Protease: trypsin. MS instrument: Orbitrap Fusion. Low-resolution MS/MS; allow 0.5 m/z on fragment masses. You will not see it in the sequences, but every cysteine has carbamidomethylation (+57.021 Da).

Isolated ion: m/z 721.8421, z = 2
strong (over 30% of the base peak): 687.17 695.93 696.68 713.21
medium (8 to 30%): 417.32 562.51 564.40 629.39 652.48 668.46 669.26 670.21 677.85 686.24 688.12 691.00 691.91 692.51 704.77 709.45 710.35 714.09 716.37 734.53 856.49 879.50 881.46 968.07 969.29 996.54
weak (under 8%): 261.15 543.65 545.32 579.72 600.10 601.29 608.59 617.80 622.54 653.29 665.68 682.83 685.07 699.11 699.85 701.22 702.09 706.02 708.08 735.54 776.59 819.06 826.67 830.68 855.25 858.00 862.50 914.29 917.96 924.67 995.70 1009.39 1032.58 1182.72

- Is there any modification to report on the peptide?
  Yes, the peptide has oxidation on M9.

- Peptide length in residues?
  It contains 13 residues.

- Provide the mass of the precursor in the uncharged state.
  The expression (m/z − 1.00728) × 2 evaluates to 1441.670 Da.

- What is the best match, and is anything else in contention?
  ANFNDFGIM[Oxidation]GVNK
Reliability: 0.99

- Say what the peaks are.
  713.21 is precursor-H2O(2+); 629.39 is y11(2+); 734.53 is y7; 564.40 is y5; 996.54 is y9; 881.46 is y8; 417.32 is y4; 709.45 is b6; 879.50 is b8; 735.54 is y7 13C; 1182.72 is b11; 862.50 is b8-NH3; 545.32 is b5-NH3; 261.15 is y2

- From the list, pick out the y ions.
  y2, y4, y5, y7, y8, y9 and y11.

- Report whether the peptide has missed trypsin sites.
  No.

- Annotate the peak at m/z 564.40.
  Peak m/z 564.40 -> y5: the last 5 residues (MGVNK), charge 1+.

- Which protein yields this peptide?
  Sulfite reductase subunit C (asrC, A0AAC9QX12), residues 159 to 171 (other genes whose proteins hold it: 1).